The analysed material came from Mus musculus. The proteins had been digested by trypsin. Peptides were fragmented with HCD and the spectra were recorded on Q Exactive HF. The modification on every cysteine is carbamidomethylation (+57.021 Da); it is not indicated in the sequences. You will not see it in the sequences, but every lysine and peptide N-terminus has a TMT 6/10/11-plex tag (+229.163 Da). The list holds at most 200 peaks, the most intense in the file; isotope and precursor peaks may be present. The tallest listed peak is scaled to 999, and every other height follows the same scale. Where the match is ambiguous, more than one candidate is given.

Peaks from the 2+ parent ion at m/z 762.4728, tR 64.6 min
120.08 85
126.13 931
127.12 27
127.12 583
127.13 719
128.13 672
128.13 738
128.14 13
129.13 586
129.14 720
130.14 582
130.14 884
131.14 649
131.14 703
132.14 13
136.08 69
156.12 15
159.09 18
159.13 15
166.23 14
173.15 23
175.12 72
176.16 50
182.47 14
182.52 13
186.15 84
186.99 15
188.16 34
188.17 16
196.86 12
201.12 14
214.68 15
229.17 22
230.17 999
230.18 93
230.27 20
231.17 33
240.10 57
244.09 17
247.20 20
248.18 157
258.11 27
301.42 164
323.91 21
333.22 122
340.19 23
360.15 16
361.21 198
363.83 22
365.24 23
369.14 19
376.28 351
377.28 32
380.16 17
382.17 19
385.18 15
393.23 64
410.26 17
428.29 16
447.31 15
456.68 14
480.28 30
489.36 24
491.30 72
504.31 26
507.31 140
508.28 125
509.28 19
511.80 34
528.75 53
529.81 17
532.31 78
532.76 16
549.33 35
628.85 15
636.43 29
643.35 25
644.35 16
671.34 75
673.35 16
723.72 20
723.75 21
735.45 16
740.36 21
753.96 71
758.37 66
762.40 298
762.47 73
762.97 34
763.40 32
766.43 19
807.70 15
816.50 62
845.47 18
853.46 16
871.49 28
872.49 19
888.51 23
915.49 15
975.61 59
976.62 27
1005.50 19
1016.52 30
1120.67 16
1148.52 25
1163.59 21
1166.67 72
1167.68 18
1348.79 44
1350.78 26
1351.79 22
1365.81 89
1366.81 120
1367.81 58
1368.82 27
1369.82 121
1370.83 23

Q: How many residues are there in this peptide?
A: A total of 8 residues.

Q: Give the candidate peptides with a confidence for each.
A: YRPLEFLK - 95%

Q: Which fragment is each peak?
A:
230.17	tag ion
126.13	tag reporter
130.14	tag reporter
128.13	tag reporter
129.14	tag reporter
127.13	tag reporter
131.14	tag reporter
128.13	tag reporter
131.14	tag reporter
129.13	tag reporter
127.12	tag reporter
130.14	tag reporter
376.28	y1
120.08	imm F
532.31	b2-NH3
762.47	precursor 2+
753.96	precursor-NH3 2+
136.08	imm Y
393.23	b1
975.61	y6
549.33	b2
762.97	precursor 2+ M+1
231.17	tag ion M+1
377.28	y1 M+1
636.43	y3
871.49	b5-NH3
127.12	tag reporter
976.62	y6 M+1
489.36	y2
888.51	b5
365.24	a1
872.49	b5-NH3 M+1
132.14	tag reporter M+1
Probable second peptide in the scan: MFYSFQDK, 2+, precursor 762.40. Ions: y2 491.30, b2 508.28, b3 671.34, b4 758.37, y4 766.43, y5 853.46, y6 1016.52, b7 1148.52, y7 1163.59